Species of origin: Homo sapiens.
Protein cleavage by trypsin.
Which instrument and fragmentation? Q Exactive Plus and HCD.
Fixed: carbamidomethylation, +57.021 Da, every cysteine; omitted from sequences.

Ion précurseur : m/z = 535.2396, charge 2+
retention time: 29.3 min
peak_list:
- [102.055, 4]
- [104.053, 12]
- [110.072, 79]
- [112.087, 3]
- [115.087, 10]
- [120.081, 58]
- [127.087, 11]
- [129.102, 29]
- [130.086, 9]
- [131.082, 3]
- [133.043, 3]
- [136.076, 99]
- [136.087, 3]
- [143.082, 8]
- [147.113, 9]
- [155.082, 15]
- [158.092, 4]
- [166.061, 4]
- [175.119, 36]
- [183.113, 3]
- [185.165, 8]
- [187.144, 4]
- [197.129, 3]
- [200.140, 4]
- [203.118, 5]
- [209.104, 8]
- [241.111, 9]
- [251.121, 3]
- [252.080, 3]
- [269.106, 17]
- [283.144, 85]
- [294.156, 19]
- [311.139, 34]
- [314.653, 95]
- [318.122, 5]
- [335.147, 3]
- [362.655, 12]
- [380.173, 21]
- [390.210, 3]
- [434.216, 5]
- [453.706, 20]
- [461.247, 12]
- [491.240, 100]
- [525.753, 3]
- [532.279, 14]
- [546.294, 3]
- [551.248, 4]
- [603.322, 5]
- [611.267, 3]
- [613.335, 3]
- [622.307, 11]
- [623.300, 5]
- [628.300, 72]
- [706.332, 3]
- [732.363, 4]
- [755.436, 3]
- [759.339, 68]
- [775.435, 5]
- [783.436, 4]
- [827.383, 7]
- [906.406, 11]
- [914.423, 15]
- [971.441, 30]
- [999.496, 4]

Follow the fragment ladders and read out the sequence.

The precursor has m/z 535.2396 and charge 2+, which gives a neutral mass of 1068.465 Da.

y ions, from the C-terminus, starting at water plus a proton (19.018):
y1 175.119: +156.101 = R
y2 335.147: +160.028 = C(+57.02)
y3 434.216: +99.069 = V
y4 491.240: +57.024 = G
y5 628.300: +137.060 = H
y6 759.339: +131.039 = M
y7 906.406: +147.067 = F
Final y -> MH+: 163.07 = Y

The peptide that matches is YFMHGVCR, with a calculated mass of 1068.463 Da.

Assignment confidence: 0.99
Labelled peaks: y1 +R (175.119) | y2 +C (335.147) | y3 +V (434.216) | y4 +G (491.240) | y5 +H (628.300) | y5^2+ (314.653) | y6 +M (759.339) | y6^2+ (380.173) | y7 +F (906.406) | y7^2+ (453.706) | b2 +YF (311.139) | y1-NH3 (158.092) | y2-NH3 (318.122) | y5-NH3 (611.267) | a2 (283.144) | internal-MH-CO (241.111) | internal-MH (269.106) | internal-HGV (294.156) | imm(M) (104.053) | imm(H) (110.072) | imm(R-NH3) (112.087) | imm(F) (120.081) | imm(C(cam)) (133.043) | imm(Y) (136.076)